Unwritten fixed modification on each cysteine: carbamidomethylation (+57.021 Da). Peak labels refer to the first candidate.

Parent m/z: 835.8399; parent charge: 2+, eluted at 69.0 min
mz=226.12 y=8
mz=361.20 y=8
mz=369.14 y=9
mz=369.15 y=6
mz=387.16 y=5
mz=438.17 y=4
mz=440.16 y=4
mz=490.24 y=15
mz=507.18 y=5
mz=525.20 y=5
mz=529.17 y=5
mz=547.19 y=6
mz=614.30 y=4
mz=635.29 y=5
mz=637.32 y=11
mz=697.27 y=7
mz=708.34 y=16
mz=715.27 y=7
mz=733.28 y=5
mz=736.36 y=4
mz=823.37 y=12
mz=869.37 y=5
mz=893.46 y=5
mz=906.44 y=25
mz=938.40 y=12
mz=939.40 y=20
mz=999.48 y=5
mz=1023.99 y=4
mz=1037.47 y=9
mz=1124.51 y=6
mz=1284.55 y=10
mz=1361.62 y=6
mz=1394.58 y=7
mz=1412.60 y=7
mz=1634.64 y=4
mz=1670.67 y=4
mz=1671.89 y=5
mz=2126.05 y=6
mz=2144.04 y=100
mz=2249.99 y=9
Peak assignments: y(2) at 361.20; y(3) at 490.24; y(4) at 637.32; y(5) at 708.34; y(6) at 823.37; y(7) at 938.40; y(8) at 1037.47; y(9) at 1124.51; y(10) at 1284.55; y(11) at 1412.60; b(4) at 547.19; b(6) at 733.28; y(11)-H2O at 1394.58; b(3)-H2O at 369.15; b(4)-H2O at 529.17; b(6)-H2O at 715.27; precursor at 1670.67
Likeliest peptide: EEQCSVDDAFEWR [very high]
Modified residues: only the fixed ones; Molecular formula: C70H99N19O27S; Calculated mass: 1669.6679 Da; Error: -1.6 ppm; Bond coverage: 10 of 12

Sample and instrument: The sample was taken from Schizosaccharomyces pombe 927. The study identifies translational activators (Cbp7, Cbp8) and partners controlling Cytb and Cox1 synthesis in fission yeast mitochondria. cMyc-tagged Cbp7, Mrh5 and Ppr4 were immunoprecipitated from mitochondrial extracts, with an untagged wild type as control, and co-purifying proteins were identified by LC-MS/MS. The sample was digested using trypsin. Instrument for these spectra: timsTOF Pro.